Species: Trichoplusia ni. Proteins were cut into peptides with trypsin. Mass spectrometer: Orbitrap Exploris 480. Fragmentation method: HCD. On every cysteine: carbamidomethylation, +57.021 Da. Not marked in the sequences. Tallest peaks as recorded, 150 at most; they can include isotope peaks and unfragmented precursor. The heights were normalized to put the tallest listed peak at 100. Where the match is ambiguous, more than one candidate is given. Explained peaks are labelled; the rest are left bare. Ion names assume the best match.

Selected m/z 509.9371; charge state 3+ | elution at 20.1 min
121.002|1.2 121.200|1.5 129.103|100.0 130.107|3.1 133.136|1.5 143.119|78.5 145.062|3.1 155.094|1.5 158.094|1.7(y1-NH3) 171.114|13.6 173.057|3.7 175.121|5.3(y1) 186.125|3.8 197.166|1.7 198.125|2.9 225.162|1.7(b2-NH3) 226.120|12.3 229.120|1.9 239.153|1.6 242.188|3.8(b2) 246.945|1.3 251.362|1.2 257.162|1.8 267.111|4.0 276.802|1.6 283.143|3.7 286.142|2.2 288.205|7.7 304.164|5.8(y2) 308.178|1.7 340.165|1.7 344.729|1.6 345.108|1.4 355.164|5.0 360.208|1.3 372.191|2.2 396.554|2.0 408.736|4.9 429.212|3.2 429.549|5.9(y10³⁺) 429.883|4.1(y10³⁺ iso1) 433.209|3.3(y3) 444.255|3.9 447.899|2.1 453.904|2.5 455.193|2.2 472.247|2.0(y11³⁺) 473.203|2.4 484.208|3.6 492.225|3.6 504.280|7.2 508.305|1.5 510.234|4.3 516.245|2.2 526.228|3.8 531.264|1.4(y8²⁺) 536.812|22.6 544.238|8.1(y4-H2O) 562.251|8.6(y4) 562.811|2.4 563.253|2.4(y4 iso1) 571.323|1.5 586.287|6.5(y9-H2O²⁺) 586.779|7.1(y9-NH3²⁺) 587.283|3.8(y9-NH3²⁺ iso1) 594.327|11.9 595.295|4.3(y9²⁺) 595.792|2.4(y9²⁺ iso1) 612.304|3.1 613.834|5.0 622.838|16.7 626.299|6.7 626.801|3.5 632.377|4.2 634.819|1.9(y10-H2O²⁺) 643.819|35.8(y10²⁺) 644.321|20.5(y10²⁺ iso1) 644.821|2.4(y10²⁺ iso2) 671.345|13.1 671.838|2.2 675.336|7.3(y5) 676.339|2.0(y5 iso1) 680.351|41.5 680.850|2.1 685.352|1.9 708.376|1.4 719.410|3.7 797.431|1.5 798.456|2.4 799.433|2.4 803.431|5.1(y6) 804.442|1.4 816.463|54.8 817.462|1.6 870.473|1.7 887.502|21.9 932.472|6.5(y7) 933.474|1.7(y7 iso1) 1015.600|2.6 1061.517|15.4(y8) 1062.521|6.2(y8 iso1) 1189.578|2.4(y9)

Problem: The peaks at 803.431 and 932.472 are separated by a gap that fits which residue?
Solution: The two peaks differ by 129.041; this matches glutamate (E), residue mass 129.043.

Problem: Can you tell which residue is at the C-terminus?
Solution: Arginine, written R.

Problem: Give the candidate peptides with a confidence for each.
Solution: LKPQEEKIEEER - 0.99